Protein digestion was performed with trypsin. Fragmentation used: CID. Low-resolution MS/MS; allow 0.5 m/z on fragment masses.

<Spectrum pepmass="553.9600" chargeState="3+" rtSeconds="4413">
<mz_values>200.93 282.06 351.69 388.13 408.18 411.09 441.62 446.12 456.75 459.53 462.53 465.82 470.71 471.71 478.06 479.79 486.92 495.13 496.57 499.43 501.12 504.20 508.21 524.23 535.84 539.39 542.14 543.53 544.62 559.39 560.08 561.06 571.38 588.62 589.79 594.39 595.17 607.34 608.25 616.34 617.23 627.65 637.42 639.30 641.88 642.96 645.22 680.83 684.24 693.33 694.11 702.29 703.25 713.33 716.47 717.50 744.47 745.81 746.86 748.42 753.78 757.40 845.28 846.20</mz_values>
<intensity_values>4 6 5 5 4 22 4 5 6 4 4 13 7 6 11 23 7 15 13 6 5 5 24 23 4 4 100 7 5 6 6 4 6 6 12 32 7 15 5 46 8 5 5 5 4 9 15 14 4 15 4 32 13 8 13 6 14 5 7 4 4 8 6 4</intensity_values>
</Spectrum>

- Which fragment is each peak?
  388.13 → y3
501.12 → y4
645.22 → y6
702.29 → y7
408.18 → y8(2+)
616.34 → y12(2+)
680.83 → y13(2+)
716.47 → y14(2+)
542.14 → b5
845.28 → b8
479.79 → b9(2+)
508.21 → b10(2+)
693.33 → b14(2+)
607.34 → y12-H2O(2+)
282.06 → b3-H2O
411.09 → b4-H2O
524.23 → y10(2+) or b5-H2O
703.25 → y7 13C
846.20 → b8 13C

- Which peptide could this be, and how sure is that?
  EVAELAECIGSGLIQK, probability 99%